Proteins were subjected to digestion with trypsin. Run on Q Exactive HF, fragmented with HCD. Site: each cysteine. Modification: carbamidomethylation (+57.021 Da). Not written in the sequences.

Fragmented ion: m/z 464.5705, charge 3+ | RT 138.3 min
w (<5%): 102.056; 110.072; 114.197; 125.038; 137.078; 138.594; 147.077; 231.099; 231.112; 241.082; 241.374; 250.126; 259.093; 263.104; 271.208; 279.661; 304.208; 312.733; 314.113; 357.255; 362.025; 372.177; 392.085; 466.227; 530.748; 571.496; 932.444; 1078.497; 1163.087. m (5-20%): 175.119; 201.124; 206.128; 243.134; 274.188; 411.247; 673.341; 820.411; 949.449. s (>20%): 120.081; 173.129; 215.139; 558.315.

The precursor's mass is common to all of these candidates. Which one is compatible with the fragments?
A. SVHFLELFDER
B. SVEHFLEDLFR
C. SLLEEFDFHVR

The answer is C, SLLEEFDFHVR. The b and y ions that match come to 1 for A, 1 for B and 11 for C.

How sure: high, 99%
Ion assignments: 175.119 [y1], 274.188 [y2], 411.247 [y3], 206.128 [y3++], 558.315 [y4], 279.661 [y4++], 673.341 [y5], 820.411 [y6], 949.449 [y7], 1078.497 [y8], 201.124 [b2], 466.227 [y7-H2O++], 530.748 [y8-H2O++], 173.129 [a2], 215.139 [int LE-CO], 231.099 [int EE-CO], 241.082 [int EE-H2O], 243.134 [int LE], 259.093 [int EE], 263.104 [int FD], 372.177 [int LEE], 102.056 [imm E], 110.072 [imm H], 120.081 [imm F]